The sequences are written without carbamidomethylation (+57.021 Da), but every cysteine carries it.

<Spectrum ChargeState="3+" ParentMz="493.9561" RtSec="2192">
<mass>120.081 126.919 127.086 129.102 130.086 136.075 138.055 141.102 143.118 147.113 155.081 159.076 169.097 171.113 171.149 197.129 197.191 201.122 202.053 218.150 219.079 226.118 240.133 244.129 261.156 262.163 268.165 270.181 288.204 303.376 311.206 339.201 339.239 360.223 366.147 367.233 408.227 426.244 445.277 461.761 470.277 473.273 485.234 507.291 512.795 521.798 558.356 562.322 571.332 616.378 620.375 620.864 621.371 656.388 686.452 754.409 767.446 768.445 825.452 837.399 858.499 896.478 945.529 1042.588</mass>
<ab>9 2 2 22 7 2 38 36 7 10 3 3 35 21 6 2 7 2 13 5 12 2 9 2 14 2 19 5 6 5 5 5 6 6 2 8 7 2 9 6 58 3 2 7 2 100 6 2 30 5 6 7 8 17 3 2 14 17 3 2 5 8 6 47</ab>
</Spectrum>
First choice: APAVVPSGDKIGVAAK, 99%
Modified residues: none | Calculated monoisotopic mass: 1478.8457 Da | Mass error: +0.5 ppm | Explained intensity: 71% | Backbone bonds with an ion: 12 of 15 | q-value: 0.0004 | Order not shown by the fragments: G8-D9, G12-A14
Assignments: y1 147.11 | y2 218.15 | y5 445.28 | y6 558.36 | y7 686.45 | y9 858.50 | y10 945.53 | y10^2+ 473.27 | y11 1042.59 | y11^2+ 521.80 | y12^2+ 571.33 | y13^2+ 620.86 | y14^2+ 656.39 | y15^3+ 470.28 | b2 169.10 | b3 240.13 | b4 339.20 | b10^2+ 461.76 | y1-H2O 129.10 | y1-NH3 130.09 | y2-NH3 201.12 | y11-H2O^2+ 512.80 | y12-H2O^2+ 562.32 | a2 141.10 | a4 311.21 | internal-AV-CO 143.12 | internal-AV 171.11 | internal-VP 197.13 | internal-DK 244.13 | internal-PAV 268.17 | internal-AVV 270.18 | internal-PAVV 367.23 | internal-PSGDK 485.23 | y13^2+ 13C 621.37

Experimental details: Digestion protease: trypsin. Method used for fragmentation: HCD.